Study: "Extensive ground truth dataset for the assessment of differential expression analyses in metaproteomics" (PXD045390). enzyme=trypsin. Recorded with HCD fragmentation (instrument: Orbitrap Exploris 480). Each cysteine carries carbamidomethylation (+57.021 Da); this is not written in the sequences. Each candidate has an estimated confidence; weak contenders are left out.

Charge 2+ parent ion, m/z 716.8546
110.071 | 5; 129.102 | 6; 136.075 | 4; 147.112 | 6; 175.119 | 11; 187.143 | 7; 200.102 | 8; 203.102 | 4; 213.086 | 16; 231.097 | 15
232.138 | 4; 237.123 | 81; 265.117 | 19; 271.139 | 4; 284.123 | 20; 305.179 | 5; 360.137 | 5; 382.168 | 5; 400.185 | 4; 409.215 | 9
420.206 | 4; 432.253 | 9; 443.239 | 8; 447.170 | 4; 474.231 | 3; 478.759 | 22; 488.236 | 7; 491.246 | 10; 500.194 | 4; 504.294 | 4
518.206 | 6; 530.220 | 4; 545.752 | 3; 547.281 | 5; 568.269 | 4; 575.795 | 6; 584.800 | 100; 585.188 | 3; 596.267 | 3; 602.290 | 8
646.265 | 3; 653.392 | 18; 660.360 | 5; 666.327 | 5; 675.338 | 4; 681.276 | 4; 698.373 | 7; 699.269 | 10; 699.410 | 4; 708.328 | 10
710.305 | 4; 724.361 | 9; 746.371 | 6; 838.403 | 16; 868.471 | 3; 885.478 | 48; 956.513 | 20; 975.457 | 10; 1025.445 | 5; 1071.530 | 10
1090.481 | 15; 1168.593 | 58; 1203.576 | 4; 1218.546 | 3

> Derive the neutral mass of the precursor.
1431.695 Da; that is (m/z − 1.00728) times 2.

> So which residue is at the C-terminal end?
Residue: lysine (K).

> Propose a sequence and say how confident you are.
TYPDAPQIDREK (confidence 99%)

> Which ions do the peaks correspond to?
- y1-H2O, 129.10
- Y immonium, 136.08
- y1, 147.11
- internal PD, 213.09
- a2, 237.12
- b2, 265.12
- internal PDA, 284.12
- y3, 432.25
- y7++, 443.24
- y8++, 478.76
- b5-H2O, 530.22
- y4, 547.28
- y10-H2O++, 575.80
- y10++, 584.80
- y5, 660.36
- y11++, 666.33
- precursor-NH3++, 708.33
- y7, 885.48
- y8, 956.51
- y9, 1071.53
- y10, 1168.59
Probably co-isolated: TEIDHNSIDYAR/2 at m/z 717.33, with y1 175.12, b2 231.10, y3 409.22, b5 596.27, b6 710.31, y6 724.36, y7 838.40, y8 975.46, b9 1025.45, y9 1090.48, y10 1203.58